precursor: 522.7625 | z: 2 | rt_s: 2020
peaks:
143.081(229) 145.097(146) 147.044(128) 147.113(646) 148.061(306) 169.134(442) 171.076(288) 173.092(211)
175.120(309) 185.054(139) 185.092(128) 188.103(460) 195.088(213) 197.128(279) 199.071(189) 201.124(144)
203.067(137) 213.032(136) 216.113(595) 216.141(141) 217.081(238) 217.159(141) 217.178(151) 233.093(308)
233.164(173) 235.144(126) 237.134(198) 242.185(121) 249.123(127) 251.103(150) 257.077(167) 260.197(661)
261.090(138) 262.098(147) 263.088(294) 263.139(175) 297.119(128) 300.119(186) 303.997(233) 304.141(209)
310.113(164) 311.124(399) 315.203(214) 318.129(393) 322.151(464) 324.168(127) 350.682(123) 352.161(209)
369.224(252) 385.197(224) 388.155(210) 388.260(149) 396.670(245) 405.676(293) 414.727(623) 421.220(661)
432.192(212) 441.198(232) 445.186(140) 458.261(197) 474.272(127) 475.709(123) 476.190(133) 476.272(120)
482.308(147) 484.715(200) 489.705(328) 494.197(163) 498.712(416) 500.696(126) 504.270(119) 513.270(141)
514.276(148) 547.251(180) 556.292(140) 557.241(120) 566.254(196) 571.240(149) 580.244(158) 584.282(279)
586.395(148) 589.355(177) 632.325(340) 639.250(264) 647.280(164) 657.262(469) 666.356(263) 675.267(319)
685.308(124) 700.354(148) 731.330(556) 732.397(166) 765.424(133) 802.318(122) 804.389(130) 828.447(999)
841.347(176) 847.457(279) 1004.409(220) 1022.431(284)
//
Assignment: unknown

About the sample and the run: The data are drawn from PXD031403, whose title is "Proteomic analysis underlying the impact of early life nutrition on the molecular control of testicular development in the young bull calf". organism=Bos taurus. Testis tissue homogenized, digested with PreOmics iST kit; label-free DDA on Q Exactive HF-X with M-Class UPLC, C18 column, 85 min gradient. Conditions of this sample: material: testes parenchyma. Protease used: trypsin. The fragmentation method was HCD.